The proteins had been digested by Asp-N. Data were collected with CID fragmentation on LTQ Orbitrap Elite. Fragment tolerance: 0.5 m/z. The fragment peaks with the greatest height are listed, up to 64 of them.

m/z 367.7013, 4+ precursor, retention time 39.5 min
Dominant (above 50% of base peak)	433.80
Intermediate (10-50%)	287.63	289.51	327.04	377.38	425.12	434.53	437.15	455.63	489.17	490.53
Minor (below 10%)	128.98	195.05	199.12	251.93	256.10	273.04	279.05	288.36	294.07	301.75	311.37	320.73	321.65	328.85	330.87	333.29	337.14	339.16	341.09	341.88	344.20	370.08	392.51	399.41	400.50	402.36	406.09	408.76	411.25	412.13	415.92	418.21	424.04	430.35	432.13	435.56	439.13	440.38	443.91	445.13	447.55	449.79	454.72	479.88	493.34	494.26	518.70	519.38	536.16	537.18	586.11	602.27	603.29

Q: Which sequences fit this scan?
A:
1. DRC[Carbamidomethyl]GLLLERHAK (99%)

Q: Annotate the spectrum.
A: y7 3+ (289.51), y6 2+ (377.38), y7-H2O 2+ or y7-NH3 2+ (425.12), b3 (432.13), y7 2+ (433.80), b4 (489.17), y8 2+ (490.53), b5 (602.27), b5 isotope (603.29)

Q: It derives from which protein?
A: NAD-dependent malic enzyme (mae2, P40375), residues 338 to 349; the same sequence is also encoded elsewhere (other genes: 1).

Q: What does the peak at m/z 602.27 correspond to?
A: mz=602.27; ion=b5; description=the first 5 residues (DRCGL), charge 1+